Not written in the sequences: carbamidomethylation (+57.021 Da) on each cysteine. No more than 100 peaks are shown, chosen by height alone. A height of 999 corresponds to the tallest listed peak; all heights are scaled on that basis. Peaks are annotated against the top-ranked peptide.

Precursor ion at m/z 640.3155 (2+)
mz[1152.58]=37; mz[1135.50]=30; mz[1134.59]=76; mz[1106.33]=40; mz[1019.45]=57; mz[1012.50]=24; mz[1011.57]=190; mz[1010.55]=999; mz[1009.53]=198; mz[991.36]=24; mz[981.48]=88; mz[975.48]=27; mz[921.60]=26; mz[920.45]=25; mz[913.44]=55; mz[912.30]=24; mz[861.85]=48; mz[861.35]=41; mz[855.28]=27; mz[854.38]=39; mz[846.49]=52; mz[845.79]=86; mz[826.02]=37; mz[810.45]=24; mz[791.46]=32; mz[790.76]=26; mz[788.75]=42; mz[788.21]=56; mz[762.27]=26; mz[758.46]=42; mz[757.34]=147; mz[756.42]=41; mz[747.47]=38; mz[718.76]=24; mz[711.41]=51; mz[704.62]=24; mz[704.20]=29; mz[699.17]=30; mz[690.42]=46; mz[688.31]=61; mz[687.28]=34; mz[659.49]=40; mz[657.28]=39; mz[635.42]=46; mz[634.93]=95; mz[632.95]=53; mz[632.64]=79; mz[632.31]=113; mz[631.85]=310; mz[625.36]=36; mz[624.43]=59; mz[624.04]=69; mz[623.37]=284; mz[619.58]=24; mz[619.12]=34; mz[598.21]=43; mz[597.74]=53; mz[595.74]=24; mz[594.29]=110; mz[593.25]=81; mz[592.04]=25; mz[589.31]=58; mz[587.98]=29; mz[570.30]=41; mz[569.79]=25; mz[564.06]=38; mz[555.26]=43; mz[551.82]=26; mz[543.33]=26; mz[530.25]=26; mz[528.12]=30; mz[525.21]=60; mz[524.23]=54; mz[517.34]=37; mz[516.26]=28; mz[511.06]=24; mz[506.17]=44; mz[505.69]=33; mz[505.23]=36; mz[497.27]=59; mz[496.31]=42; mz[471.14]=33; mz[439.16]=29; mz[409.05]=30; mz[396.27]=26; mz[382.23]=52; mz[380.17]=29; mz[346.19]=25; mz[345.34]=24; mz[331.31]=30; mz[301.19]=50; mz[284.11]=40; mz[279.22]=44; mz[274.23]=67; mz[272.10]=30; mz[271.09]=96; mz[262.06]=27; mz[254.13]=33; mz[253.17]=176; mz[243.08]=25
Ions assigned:
y2: 262.06
y3: 409.05
y5: 593.25
y9: 1009.53
b3: 271.09
b6: 524.23
b7: 687.28
b3-H2O: 253.17
b9-NH3: 854.38
a3: 243.08
Leading candidate: [Formyl]-GGKPGVYPSFDK [80%]

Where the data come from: Organism: Prymnesium parvum. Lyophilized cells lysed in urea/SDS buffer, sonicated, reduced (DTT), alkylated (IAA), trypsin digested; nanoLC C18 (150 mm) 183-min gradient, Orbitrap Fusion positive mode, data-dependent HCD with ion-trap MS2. Conditions of this sample: strain: 12B1; material: lyophilized cell pellet; extract: tryptic peptides (urea/SDS lysate). enzyme=trypsin. Spectra from Orbitrap Fusion, fragmentation method CID. Fragment masses are of low resolution, good to about 0.5 m/z.